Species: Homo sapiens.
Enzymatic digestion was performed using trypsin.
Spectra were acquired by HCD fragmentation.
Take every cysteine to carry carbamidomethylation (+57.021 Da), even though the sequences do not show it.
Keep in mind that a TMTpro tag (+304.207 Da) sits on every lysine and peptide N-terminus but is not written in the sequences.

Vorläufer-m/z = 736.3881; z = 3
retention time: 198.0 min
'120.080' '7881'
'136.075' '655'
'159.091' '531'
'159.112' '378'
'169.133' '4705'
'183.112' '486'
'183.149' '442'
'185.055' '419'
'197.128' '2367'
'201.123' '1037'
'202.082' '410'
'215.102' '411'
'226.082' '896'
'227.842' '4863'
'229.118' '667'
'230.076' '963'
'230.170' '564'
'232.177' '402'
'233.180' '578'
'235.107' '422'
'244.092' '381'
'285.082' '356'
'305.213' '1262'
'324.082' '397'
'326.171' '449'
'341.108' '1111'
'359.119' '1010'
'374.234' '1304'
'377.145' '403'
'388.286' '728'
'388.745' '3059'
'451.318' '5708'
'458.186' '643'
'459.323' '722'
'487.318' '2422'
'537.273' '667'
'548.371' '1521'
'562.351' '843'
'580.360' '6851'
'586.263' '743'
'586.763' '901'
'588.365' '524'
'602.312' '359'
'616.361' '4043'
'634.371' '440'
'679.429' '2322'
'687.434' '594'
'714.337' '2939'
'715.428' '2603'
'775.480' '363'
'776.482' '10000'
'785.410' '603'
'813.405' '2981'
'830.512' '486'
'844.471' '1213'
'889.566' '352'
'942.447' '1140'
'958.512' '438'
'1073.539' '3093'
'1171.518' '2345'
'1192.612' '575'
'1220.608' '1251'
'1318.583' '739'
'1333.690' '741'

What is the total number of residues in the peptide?
13 residues long.

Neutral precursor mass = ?
Take the m/z, subtract 1.00728, multiply what remains by 3, and you get 2206.142 Da.

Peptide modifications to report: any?
Yes: phosphorylation on S1.

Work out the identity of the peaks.
776.48 [y4]; 120.08 [immonium F]; 580.36 [y2]; 451.32 [y1]; 169.13 [int(PV-CO)]; 616.36 [b3-H3PO4]; 1073.54 [b7-H3PO4]; 388.75 [y4(2+)]; 813.41 [b4]; 714.34 [b3]; 715.43 [b4-H3PO4]; 487.32 [b2-H3PO4]; 197.13 [int(PV)]; 1171.52 [b7]; 679.43 [y3]; 305.21 [tag ion]; 1220.61 [b8-H3PO4]; 844.47 [b5-H3PO4]; 942.45 [b5]; 341.11 [int(END-H2O)]; 201.12 [int(EV-CO)]; 359.12 [int(END)]; 230.08 [int(ND)]; 226.08 [int(EN-H2O)]; 562.35 [y2-H2O]; 1333.69 [b9-H3PO4]; 1318.58 [b8]; 229.12 [int(EV)]; 458.19 [int(VEND)]; 785.41 [a4]; 326.17 [int(PVE)]; 958.51 [b6-H3PO4]; 202.08 [int(ND-CO)]; 377.15 [int(NDF)]; 244.09 [int(EN)]; 889.57 [y5]

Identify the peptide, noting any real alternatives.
{"S[Phospho]IEVENDFLPVEK": "high, 99%"}

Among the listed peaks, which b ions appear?
b3, b4, b5, b7 and b8.

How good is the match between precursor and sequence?
m/z calculated: 736.3879. Resulting error: +0.2 ppm.